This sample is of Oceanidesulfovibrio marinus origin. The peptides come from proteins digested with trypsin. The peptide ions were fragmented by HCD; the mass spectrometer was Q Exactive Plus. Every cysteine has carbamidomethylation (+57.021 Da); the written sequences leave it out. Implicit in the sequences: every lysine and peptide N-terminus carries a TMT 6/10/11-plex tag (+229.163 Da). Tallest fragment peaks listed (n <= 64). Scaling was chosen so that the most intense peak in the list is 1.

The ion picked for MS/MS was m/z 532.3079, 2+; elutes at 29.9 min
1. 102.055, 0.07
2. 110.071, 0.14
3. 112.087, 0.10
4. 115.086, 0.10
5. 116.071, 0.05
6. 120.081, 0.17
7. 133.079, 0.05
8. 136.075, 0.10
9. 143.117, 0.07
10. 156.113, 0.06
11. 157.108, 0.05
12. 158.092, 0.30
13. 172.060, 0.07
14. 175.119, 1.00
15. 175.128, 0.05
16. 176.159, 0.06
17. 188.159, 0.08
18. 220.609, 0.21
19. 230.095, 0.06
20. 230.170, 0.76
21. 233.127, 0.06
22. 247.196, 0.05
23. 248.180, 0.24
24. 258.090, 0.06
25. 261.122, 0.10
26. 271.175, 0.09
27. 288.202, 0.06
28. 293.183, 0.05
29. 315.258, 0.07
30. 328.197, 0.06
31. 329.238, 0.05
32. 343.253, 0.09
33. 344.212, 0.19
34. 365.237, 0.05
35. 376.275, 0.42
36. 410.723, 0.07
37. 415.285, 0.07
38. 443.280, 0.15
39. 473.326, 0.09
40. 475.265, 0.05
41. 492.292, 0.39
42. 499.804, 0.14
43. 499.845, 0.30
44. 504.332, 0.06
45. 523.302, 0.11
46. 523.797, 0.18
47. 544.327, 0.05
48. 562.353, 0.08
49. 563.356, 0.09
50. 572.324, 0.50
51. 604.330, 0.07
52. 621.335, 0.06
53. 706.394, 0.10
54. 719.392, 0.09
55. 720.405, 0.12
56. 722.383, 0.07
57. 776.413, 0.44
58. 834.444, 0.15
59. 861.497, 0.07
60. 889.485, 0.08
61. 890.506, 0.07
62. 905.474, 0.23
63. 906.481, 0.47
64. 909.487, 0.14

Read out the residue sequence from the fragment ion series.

The precursor sits at m/z 532.3079 with charge 2+, so the neutral mass is 1062.601 Da.

y series, reading in from the C-terminus, initial value water plus a proton (19.018):
y1 175.119: +156.101 = R
y2 288.202: +113.083 = L/I
y4 492.292: +204.090 = perhaps F + G (order unknown)
y5 621.335: +129.043 = E
y6 720.405: +99.070 = V
Mass difference, last y ion to MH+: 343.20 = N with the terminal +229.16

b series read N-terminus first; origin at a proton (1.007):
b1 344.212: +343.205 = N with the terminal +229.16
b2 443.280: +99.068 = V
b3 572.324: +129.044 = E
b4 719.392: +147.068 = F
b5 776.413: +57.021 = G
What is left from the last b ion to MH+ less water: 269.18 = perhaps L/I + R (order unknown)

The peptide comes out as NVEFGLR, calculated mass 1062.602 Da. Caveat: nothing in these steps tells L from I.

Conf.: confident
Labelled peaks: 102.055: imm. E | 112.087: imm. R-NH3 | 120.081: imm. F | 157.108: y1-H2O | 158.092: y1-NH3 | 175.119: y1 | 230.170: cleaved tag | 271.175: y2-NH3 | 288.202: y2 | 328.197: y3-NH3 | 344.212: b1 | 415.285: a2 | 443.280: b2 | 475.265: y4-NH3 | 492.292: y4 | 523.302: p-H2O^2 | 523.797: p-NH3^2 | 544.327: a3 | 572.324: b3 | 621.335: y5 | 719.392: b4 | 720.405: y6 | 776.413: b5